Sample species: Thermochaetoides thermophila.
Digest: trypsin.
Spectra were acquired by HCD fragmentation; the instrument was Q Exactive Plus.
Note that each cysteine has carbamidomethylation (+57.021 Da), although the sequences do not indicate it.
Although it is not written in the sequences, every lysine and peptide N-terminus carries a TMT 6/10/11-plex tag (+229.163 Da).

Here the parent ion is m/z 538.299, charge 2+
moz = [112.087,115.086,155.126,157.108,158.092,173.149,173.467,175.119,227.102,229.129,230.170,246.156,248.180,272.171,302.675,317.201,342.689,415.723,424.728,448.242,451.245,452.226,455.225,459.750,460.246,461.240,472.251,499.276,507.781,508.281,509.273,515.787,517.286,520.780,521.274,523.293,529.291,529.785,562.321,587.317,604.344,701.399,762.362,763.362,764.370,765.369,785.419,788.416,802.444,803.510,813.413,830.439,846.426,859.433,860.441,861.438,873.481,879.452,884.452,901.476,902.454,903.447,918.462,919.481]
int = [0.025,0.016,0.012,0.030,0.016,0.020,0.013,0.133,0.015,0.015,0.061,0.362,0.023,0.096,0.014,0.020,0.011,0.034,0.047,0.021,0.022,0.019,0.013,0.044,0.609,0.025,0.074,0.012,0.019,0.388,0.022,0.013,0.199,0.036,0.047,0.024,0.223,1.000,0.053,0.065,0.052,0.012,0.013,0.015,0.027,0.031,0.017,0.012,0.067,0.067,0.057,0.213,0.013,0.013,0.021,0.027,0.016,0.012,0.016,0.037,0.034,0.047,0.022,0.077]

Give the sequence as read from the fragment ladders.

Given a precursor m/z of 538.299 and a charge of 2+, the neutral mass equals 1074.583 Da.

The y-ion series, read from the C-terminus, with a start of 19.018 (water plus a proton):
y1 175.119: +156.101 = R
y2 246.156: +71.037 = A
y4 472.251: +226.095 = a gap (could be E + P, in either order)
MH+ exceeds the last y ion by 603.34, corresponding to unidentified residues

We read the b series from the N-terminus, starting from a proton (1.007):
b1 317.201: +316.194 = S with the terminal +229.16
b2 448.242: +131.041 = M
b3 604.344: +156.102 = R
b4 701.399: +97.055 = P
b5 830.439: +129.040 = E
b6 901.476: +71.037 = A
What is left from the last b ion to MH+ less water: 156.10 = R

The spectrum matches SMRPEAR, whose calculated mass is 1074.581 Da.

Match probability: 99%
Identified fragments:
175.119,y1 +R
246.156,y2 +A
472.251,y4 +PE
317.201,b1 +S
448.242,b2 +M
604.344,b3 +R
701.399,b4 +P
830.439,b5 +E
415.723,b5^2
901.476,b6 +A
451.245,b6^2
157.108,y1-18
158.092,y1-17
229.129,y2-17
455.225,y4-17
587.317,b3-17
342.689,b4-17^2
813.413,b5-17
884.452,b6-17
802.444,a5
873.481,a6
529.291,parent-18^2
529.785,parent-17^2
227.102,PE internal
112.087,R-17 immonium
230.170,tag ion